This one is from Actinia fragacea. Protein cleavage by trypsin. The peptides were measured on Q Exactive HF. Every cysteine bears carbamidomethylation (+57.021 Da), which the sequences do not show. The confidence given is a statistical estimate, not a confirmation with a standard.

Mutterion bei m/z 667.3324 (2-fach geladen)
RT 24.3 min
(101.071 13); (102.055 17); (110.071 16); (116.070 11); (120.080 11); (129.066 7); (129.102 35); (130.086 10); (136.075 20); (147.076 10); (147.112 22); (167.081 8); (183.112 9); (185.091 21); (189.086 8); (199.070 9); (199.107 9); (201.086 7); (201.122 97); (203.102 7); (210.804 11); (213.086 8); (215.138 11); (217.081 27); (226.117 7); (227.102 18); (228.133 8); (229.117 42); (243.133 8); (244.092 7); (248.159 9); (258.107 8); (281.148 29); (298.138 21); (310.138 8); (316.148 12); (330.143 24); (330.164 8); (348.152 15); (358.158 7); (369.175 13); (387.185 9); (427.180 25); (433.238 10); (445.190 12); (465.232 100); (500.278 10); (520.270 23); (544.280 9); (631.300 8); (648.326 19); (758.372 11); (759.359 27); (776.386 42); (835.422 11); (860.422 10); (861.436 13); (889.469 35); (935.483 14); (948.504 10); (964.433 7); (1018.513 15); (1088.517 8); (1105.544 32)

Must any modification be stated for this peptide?
No, there is none to report.

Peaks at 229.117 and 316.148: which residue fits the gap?
The separation is 87.031, consistent with serine (S) at residue mass 87.032.

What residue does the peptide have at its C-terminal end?
K (lysine).

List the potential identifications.
- DLSEIQQSNATK: 99%

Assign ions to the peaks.
147.112 = y1 | 248.159 = y2 | 433.238 = y4 | 520.270 = y5 | 648.326 = y6 | 776.386 = y7 | 889.469 = y8 | 1018.513 = y9 | 1105.544 = y10 | 229.117 = b2 | 316.148 = b3 | 445.190 = b4 | 129.102 = y1-H2O | 130.086 = y1-NH3 | 631.300 = y6-NH3 | 758.372 = y7-H2O | 759.359 = y7-NH3 | 1088.517 = y10-NH3 | 298.138 = b3-H2O | 427.180 = b4-H2O | 201.122 = a2 | 189.086 = SE-CO internal | 199.070 = SE-H2O internal | 215.138 = EI-CO internal | 217.081 = SE internal | 243.133 = EI internal | 330.164 = LSE internal | 101.071 = immonium Q | 102.055 = immonium E

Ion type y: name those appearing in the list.
y1, y2, y4, y5, y6, y7, y8, y9 and y10.